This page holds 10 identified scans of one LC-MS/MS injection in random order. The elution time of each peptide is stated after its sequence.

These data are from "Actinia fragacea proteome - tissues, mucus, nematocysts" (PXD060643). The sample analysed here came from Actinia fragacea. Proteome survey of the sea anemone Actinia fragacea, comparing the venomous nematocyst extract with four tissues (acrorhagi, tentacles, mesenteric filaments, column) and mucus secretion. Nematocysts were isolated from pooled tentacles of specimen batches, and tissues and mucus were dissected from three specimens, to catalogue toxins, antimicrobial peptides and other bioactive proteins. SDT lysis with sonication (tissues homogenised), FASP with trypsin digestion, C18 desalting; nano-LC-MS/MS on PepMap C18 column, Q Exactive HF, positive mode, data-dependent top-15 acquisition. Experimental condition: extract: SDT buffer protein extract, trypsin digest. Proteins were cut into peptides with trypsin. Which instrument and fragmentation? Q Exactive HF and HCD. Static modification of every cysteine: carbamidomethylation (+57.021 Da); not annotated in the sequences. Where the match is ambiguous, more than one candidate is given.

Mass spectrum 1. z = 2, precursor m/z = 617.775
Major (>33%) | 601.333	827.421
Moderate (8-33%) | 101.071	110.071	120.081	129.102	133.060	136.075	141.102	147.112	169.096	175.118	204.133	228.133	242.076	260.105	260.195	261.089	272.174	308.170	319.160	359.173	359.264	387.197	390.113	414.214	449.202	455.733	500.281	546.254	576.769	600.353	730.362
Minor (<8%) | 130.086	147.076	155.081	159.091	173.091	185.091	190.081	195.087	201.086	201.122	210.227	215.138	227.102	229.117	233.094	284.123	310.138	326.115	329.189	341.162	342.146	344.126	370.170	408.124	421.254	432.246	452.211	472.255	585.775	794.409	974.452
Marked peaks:
| m/z | ion |
|---|---|
| 175.118 | y1 |
| 387.197 | y3 |
| 500.281 | y4 |
| 601.333 | y5 |
| 730.362 | y6 |
| 827.421 | y7 |
| 414.214 | y7++ |
| 974.452 | y8 |
| 261.089 | b2 |
| 408.124 | b3 |
| 370.170 | y3-NH3 |
| 344.126 | b3-CH4SO |
| 390.113 | b3-H2O |
| 233.094 | a2 |
| 585.775 | precursor-CH4SO++ |
Top candidate: EMM[Oxidation]PETLPDR (near certain, 99%)
Eluted at 27.1 min

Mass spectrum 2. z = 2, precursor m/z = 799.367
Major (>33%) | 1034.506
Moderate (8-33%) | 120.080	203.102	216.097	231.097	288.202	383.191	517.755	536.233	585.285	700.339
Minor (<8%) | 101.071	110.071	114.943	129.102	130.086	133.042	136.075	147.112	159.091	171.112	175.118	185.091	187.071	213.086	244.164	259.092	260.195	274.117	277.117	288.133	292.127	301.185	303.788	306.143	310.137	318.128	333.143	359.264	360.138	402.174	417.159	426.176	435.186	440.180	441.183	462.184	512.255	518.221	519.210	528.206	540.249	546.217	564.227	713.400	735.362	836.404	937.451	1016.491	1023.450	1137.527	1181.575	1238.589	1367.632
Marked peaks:
| m/z | ion |
|---|---|
| 175.118 | y1 |
| 288.202 | y2 |
| 735.362 | y7 |
| 836.404 | y8 |
| 937.451 | y9 |
| 1034.506 | y10 |
| 517.755 | y10++ |
| 1181.575 | y11 |
| 1238.589 | y12 |
| 1367.632 | y13 |
| 231.097 | b2 |
| 360.138 | b3 |
| 417.159 | b4 |
| 564.227 | b5 |
| 1016.491 | y10-H2O |
| 213.086 | b2-H2O |
| 546.217 | b5-H2O |
| 203.102 | a2 |
| 536.233 | a5 |
| 187.071 | int EG |
| 259.092 | int EE |
| 120.080 | F immonium |
Top candidate: TEEGFPTTGSSTDLR (near certain, 99%)
Eluted at 34.5 min

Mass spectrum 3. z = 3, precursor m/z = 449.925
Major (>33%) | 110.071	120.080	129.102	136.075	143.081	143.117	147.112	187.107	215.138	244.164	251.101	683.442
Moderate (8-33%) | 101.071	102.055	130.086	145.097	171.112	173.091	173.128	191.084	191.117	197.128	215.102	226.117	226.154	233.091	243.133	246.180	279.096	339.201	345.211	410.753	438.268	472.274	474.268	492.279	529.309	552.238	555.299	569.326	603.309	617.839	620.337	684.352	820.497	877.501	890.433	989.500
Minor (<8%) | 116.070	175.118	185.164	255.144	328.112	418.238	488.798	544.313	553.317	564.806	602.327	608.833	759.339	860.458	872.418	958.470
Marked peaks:
| m/z | ion |
|---|---|
| 147.112 | y1 |
| 246.180 | y2 |
| 173.128 | y3++ |
| 683.442 | y6 |
| 820.497 | y7 |
| 410.753 | y7++ |
| 488.798 | y9++ |
| 553.317 | y10++ |
| 617.839 | y11++ |
| 243.133 | b2 |
| 890.433 | b8 |
| 129.102 | y1-H2O |
| 130.086 | y1-NH3 |
| 544.313 | y10-H2O++ |
| 608.833 | y11-H2O++ |
| 872.418 | b8-H2O |
| 215.138 | a2 |
| 339.201 | int PQI |
| 438.268 | int PQIV |
| 101.071 | Q immonium |
| 102.055 | E immonium |
| 110.071 | H immonium |
Top candidate: IEEGVHPQIVVK (near certain, 99%)
Eluted at 26.8 min

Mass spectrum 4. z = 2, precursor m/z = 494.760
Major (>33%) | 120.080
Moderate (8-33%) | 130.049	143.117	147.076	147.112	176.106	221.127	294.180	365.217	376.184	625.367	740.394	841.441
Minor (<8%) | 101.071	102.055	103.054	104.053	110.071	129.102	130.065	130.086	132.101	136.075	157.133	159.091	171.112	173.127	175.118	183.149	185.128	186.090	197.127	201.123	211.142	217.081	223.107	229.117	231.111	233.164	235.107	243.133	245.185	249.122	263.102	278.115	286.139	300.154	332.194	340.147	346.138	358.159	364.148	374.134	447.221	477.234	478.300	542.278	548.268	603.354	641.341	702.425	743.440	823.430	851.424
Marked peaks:
| m/z | ion |
|---|---|
| 147.112 | y1 |
| 294.180 | y2 |
| 365.217 | y3 |
| 478.300 | y4 |
| 625.367 | y5 |
| 740.394 | y6 |
| 841.441 | y7 |
| 249.122 | b2 |
| 364.148 | b3 |
| 129.102 | y1-H2O |
| 130.086 | y1-NH3 |
| 823.430 | y7-H2O |
| 231.111 | b2-H2O |
| 346.138 | b3-H2O |
| 221.127 | a2 |
| 157.133 | int LA-CO |
| 185.128 | int LA |
| 217.081 | int TD |
| 235.107 | int DF-CO |
| 263.102 | int DF |
| 332.194 | int FLA |
| 376.184 | int DFL |
| 447.221 | int DFLA |
| 477.234 | int TDFL |
| 120.080 | F immonium |
Top candidate: FTDFLAFK (near certain, 99%)
Eluted at 58.6 min

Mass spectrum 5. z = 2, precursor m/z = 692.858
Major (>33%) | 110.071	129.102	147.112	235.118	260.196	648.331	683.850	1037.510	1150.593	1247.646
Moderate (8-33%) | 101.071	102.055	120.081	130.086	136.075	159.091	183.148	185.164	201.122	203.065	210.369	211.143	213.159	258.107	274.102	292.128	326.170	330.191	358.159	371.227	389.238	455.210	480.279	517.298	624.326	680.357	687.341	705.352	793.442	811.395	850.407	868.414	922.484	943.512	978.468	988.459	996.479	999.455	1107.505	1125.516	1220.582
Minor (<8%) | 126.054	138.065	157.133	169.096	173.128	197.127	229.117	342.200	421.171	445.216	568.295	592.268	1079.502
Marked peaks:
| m/z | ion |
|---|---|
| 147.112 | y1 |
| 260.196 | y2 |
| 389.238 | y3 |
| 517.298 | y4 |
| 680.357 | y5 |
| 793.442 | y6 |
| 922.484 | y7 |
| 1037.510 | y8 |
| 1150.593 | y9 |
| 1247.646 | y10 |
| 624.326 | y10++ |
| 235.118 | b2 |
| 592.268 | b5 |
| 705.352 | b6 |
| 868.414 | b7 |
| 996.479 | b8 |
| 1125.516 | b9 |
| 129.102 | y1-H2O |
| 130.086 | y1-NH3 |
| 371.227 | y3-H2O |
| 330.191 | b3-H2O |
| 445.216 | b4-H2O |
| 687.341 | b6-H2O |
| 850.407 | b7-H2O |
| 978.468 | b8-H2O |
| 1107.505 | b9-H2O |
| 1220.582 | b10-H2O |
| 683.850 | precursor-H2O++ |
| 183.148 | int PL-CO |
| 201.122 | int LD-CO |
| 211.143 | int PL |
| 229.117 | int LD |
| 258.107 | int QE |
| 292.128 | int YQ |
| 326.170 | int PLD |
| 358.159 | int LDE |
| 421.171 | int YQE |
| 455.210 | int PLDE |
| 568.295 | int PLDEI |
| 101.071 | Q immonium |
| 102.055 | E immonium |
| 110.071 | H immonium |
| 136.075 | Y immonium |
Top candidate: HPLDEIYQELK (near certain, 99%)
Eluted at 47.4 min

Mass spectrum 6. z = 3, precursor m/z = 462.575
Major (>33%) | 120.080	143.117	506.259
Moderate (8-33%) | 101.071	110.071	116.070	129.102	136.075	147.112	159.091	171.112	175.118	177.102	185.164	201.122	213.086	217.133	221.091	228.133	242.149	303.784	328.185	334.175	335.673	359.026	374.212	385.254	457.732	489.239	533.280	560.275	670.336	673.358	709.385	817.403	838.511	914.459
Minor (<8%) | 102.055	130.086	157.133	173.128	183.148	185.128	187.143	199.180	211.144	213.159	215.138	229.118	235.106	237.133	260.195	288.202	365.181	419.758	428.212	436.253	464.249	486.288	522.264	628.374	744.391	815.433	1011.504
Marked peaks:
| m/z | ion |
|---|---|
| 175.118 | y1 |
| 533.280 | y5 |
| 670.336 | y6 |
| 335.673 | y6++ |
| 817.403 | y7 |
| 914.459 | y8 |
| 457.732 | y8++ |
| 1011.504 | y9 |
| 506.259 | y9++ |
| 171.112 | b2 |
| 228.133 | b3 |
| 143.117 | a2 |
| 110.071 | H immonium |
| 120.080 | F immonium |
Top candidate: GLGFPPFHGGPFR (near certain, 99%)
Eluted at 55.3 min

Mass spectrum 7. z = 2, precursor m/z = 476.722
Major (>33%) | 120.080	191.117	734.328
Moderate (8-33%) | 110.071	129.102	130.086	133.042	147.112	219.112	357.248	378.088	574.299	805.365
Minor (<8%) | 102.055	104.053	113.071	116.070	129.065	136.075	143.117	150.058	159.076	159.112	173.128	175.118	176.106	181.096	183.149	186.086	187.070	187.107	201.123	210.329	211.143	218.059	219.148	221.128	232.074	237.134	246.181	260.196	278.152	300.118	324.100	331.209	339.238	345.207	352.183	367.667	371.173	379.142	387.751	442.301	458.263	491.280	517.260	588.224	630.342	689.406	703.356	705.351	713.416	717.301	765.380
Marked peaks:
| m/z | ion |
|---|---|
| 147.112 | y1 |
| 260.196 | y2 |
| 357.248 | y3 |
| 574.299 | y5 |
| 734.328 | y6 |
| 367.667 | y6++ |
| 805.365 | y7 |
| 219.112 | b2 |
| 379.142 | b3 |
| 129.102 | y1-H2O |
| 130.086 | y1-NH3 |
| 339.238 | y3-H2O |
| 717.301 | y6-NH3 |
| 191.117 | a2 |
| 183.149 | int PL-CO |
| 211.143 | int PL |
| 218.059 | int CG |
| 232.074 | int AC |
| 371.173 | int CPL |
| 378.088 | int CGC |
| 120.080 | F immonium |
| 133.042 | C(cam) immonium |
Top candidate: FACGCPLK (near certain, 99%)
Eluted at 21.1 min

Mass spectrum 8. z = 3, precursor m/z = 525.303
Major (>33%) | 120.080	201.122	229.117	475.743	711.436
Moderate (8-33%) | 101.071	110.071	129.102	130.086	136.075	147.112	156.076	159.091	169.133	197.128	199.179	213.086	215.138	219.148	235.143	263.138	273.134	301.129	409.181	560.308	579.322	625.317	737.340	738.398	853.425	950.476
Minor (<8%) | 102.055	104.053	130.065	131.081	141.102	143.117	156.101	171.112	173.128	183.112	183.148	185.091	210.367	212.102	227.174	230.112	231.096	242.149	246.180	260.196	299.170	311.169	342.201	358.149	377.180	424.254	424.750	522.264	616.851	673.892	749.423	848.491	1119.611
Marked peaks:
| m/z | ion |
|---|---|
| 147.112 | y1 |
| 246.180 | y2 |
| 711.436 | y7 |
| 848.491 | y8 |
| 424.750 | y8++ |
| 1119.611 | y11 |
| 560.308 | y11++ |
| 616.851 | y12++ |
| 229.117 | b2 |
| 342.201 | b3 |
| 129.102 | y1-H2O |
| 130.086 | y1-NH3 |
| 215.138 | y4-NH3++ |
| 201.122 | a2 |
| 409.181 | int N[Deamidated]GVH |
| 110.071 | H immonium |
Top candidate: DILIN[Deamidated]GVHPPAVTVK (very likely, 95%)
Eluted at 51.8 min

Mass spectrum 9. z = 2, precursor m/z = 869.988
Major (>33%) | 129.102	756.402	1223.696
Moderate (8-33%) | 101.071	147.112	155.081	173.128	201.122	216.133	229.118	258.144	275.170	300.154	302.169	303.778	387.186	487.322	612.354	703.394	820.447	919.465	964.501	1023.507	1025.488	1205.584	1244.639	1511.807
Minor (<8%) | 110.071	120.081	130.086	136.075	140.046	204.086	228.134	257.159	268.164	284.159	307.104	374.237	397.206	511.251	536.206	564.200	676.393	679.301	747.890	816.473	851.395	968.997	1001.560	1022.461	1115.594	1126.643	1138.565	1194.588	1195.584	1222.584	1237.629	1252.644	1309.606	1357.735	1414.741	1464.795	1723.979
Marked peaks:
| m/z | ion |
|---|---|
| 147.112 | y1 |
| 275.170 | y2 |
| 374.237 | y3 |
| 487.322 | y4 |
| 703.394 | y6 |
| 816.473 | y7 |
| 1001.560 | y9 |
| 1115.594 | y10 |
| 1244.639 | y11 |
| 1357.735 | y12 |
| 1414.741 | y13 |
| 1511.807 | y14 |
| 756.402 | y14++ |
| 820.447 | y15++ |
| 1252.644 | b12 |
| 1464.795 | b14 |
| 129.102 | y1-H2O |
| 130.086 | y1-NH3 |
| 257.159 | y2-H2O |
| 258.144 | y2-NH3 |
| 747.890 | y14-NH3++ |
| 268.164 | int PGI |
| 300.154 | int GIE |
| 397.206 | int PGIE |
| 511.251 | int PGIEN |
| 101.071 | Q immonium |
Top candidate: VKPGIENNAITDLVQK (near certain, 99%)
Eluted at 42.3 min

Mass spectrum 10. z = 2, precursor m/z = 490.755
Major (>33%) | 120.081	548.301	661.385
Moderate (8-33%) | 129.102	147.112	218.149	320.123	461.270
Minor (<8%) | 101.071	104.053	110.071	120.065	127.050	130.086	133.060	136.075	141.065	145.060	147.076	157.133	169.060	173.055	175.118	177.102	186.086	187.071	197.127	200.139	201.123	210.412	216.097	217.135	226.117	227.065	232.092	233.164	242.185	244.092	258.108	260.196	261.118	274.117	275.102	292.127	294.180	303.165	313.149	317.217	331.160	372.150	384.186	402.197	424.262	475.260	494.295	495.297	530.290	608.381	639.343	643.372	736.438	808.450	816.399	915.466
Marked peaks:
| m/z | ion |
|---|---|
| 147.112 | y1 |
| 218.149 | y2 |
| 317.217 | y3 |
| 461.270 | y5 |
| 548.301 | y6 |
| 661.385 | y7 |
| 808.450 | y8 |
| 173.055 | b2 |
| 320.123 | b3 |
| 129.102 | y1-H2O |
| 130.086 | y1-NH3 |
| 200.139 | y2-H2O |
| 201.123 | y2-NH3 |
| 530.290 | y6-H2O |
| 643.372 | y7-H2O |
| 145.060 | a2 |
| 292.127 | a3 |
| 232.092 | int SGS |
| 331.160 | int SGSV |
| 120.081 | F immonium |
Top candidate: DGFISGSVAK (near certain, 99%)
Eluted at 30.8 min